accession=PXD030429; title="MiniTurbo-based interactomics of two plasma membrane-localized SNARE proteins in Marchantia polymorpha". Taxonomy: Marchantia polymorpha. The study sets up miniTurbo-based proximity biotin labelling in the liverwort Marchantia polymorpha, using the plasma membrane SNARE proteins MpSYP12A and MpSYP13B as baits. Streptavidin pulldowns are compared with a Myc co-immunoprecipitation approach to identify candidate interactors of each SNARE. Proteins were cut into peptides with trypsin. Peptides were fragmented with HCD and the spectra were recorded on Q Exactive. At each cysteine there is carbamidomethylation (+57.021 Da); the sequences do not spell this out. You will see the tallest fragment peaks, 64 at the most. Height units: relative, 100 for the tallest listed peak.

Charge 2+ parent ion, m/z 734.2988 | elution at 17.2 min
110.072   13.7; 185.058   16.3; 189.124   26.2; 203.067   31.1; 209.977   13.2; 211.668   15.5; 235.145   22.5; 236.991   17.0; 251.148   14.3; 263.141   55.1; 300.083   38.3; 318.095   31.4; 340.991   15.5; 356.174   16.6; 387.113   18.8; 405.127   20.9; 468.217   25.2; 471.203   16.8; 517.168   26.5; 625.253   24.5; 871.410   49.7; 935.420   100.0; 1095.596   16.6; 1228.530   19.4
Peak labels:
185.058  b2-H2O
203.067  b2
300.083  b3-H2O
318.095  b3
387.113  b4-H2O
405.127  b4
468.217  y9^2
625.253  y5
935.420  y9
Top candidate: DSDSQPGGVDDM[Oxidation]TK
Reliability: 0.90
Modifications: oxidation on M12; Formula: C56H90N16O28S; Precursor error: -0.0 ppm; Matched intensity: 48%; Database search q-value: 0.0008; From protein: Uncharacterized protein (AXG93_4225s1010, A0A176WRP2); Location: 147-160; Protein's organism: Marchantia polymorpha